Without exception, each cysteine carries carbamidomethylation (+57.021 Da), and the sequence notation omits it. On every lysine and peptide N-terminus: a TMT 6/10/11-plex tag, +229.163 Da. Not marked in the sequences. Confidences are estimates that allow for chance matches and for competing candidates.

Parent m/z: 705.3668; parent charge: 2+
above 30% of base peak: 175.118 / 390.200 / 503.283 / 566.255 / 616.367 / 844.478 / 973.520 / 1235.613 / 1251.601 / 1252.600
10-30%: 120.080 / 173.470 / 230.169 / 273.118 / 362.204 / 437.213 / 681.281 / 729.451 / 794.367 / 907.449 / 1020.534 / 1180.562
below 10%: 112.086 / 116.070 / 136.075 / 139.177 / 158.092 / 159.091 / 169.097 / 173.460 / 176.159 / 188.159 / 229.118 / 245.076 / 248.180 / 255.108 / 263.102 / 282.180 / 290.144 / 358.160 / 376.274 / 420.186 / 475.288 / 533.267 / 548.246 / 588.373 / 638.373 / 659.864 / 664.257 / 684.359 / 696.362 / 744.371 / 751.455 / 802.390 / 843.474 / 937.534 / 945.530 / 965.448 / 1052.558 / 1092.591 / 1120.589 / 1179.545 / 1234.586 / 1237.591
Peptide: CLILDEFDR, confident, 99%
Mods: only the fixed ones
Monoisotopic mass: 1408.7223 Da
Matched intensity: 73%
Bonds covered: 8 of 8
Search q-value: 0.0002
From protein: Branched-chain amino acid aminotransferase-like protein (CTHT_0055720, G0SC31)
Location: 174-182
Protein's organism: Chaetomium thermophilum
Measured neutral mass: 1408.719 Da
Fragment ions:
| m/z | ion |
|---|---|
| 112.086 | immonium R-NH3 |
| 120.080 | immonium F |
| 158.092 | y1-NH3 |
| 175.118 | y1 |
| 229.118 | internal LD |
| 230.169 | cleaved tag |
| 245.076 | internal DE |
| 263.102 | internal FD |
| 273.118 | y2-NH3 |
| 290.144 | y2 |
| 358.160 | internal LDE |
| 362.204 | a1 |
| 390.200 | b1 |
| 420.186 | y3-NH3 |
| 437.213 | y3 |
| 475.288 | a2 |
| 503.283 | b2 |
| 548.246 | y4-H2O |
| 566.255 | y4 |
| 588.373 | a3 |
| 616.367 | b3 |
| 664.257 | y5-NH3 |
| 681.281 | y5 |
| 696.362 | prec-H2O^2+ |
| 729.451 | b4 |
| 794.367 | y6 |
| 844.478 | b5 |
| 907.449 | y7 |
| 945.530 | a6 |
| 973.520 | b6 |
| 1020.534 | y8 |
| 1092.591 | a7 |
| 1120.589 | b7 |
| 1235.613 | b8 |
Probable second peptide in the scan: NNEASGYVDWLVNIHR [z=3] - y5 638.373, y6 751.455, b6 802.390, y7 937.534, b7 965.448, y8 1052.558, b9 1179.545

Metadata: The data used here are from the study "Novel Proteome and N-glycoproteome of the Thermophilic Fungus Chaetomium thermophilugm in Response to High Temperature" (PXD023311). The sample material stems from Thermochaetoides thermophila. Experimental condition: strain: CGMCC 3.17990; material: mycelium; medium: CCM medium; time: 3 days growth; temperature: 30, 50 and 55 °C mixed in one TMT set; fraction: 10. The protein sample was treated with trypsin for digestion. Spectra were acquired by HCD fragmentation; the instrument was Q Exactive Plus.